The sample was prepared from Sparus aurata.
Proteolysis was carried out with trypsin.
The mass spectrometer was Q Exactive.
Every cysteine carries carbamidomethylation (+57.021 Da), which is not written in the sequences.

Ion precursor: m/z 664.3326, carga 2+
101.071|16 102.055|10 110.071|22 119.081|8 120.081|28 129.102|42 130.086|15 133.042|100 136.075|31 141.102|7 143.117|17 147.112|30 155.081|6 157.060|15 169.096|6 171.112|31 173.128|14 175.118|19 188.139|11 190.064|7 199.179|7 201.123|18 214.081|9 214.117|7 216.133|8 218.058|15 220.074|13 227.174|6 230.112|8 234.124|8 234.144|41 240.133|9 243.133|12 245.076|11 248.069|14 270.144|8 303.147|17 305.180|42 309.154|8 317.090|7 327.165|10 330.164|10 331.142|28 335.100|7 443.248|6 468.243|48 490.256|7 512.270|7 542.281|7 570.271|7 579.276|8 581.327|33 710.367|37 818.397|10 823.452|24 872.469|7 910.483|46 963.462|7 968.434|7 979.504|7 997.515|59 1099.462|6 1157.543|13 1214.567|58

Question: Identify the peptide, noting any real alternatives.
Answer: IGCSSLELYASK, probability 99%

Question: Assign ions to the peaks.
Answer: {"immonium E": 102.06, "y1-H2O": 129.10, "y1-NH3": 130.09, "immonium C(cam)": 133.04, "immonium Y": 136.08, "a2": 143.12, "y1": 147.11, "b2": 171.11, "SL-CO internal": 173.13, "GC-CO internal": 190.06, "SL internal": 201.12, "y2-H2O": 216.13, "GC internal": 218.06, "CS-CO internal": 220.07, "y2": 234.14, "LE internal": 243.13, "CS internal": 248.07, "a3": 303.15, "y3": 305.18, "CSS-H2O internal": 317.09, "SLE internal": 330.16, "b3": 331.14, "CSS internal": 335.10, "SLEL internal": 443.25, "y4": 468.24, "y9-H2O^2": 490.26, "y10-H2O^2": 570.27, "y10^2": 579.28, "y5": 581.33, "y6": 710.37, "y7": 823.45, "y8": 910.48, "y9-H2O": 979.50, "y9": 997.52, "y10": 1157.54, "y11": 1214.57}